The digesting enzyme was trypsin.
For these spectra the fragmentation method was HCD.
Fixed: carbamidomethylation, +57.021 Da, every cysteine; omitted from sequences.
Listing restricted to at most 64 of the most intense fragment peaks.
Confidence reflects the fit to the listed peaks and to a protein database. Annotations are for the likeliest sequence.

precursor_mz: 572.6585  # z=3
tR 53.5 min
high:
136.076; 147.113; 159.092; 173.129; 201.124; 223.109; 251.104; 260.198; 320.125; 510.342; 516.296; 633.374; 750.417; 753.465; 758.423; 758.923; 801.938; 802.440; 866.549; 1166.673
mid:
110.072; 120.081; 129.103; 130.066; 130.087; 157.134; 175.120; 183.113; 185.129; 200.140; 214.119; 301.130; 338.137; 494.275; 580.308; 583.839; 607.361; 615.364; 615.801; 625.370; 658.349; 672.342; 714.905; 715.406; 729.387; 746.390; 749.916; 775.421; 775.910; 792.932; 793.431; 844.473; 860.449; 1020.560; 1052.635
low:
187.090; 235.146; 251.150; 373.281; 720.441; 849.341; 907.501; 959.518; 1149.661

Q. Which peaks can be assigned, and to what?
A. 802.440 -> y13^2+ M+1, 801.938 -> y13^2+, 173.129 -> a2, 136.076 -> imm Y, 758.923 -> y12^2+ M+1, 758.423 -> y12^2+, 201.124 -> b2, 1166.673 -> y9, 753.465 -> y6, 633.374 -> y10^2+, 866.549 -> y7, 223.109 -> int SY-CO, 510.342 -> y4, 320.125 -> int SSY-H2O, 147.113 -> y1, 159.092 -> imm W, 251.104 -> int SY, 260.198 -> y2, 625.370 -> y5, 129.103 -> y1-H2O, 338.137 -> int SSY, 583.839 -> y9^2+, 1052.635 -> y8, 607.361 -> y5-H2O, 793.431 -> y13-NH3^2+, 715.406 -> y11^2+ M+1, 672.342 -> b11^2+, 714.905 -> y11^2+, 494.275 -> int IKDH, 130.087 -> y1-NH3, 214.119 -> int VN, 792.932 -> y13-H2O^2+, 183.113 -> b2-H2O, 749.916 -> y12-NH3^2+, 110.072 -> imm H, 301.130 -> int NW, 251.150 -> int HL, 373.281 -> y3

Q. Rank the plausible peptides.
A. ISSYVNWIKDHLIK
Confidence: 99%

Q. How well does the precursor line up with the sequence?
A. Theory gives m/z 572.6542; the error is then +7.6 ppm.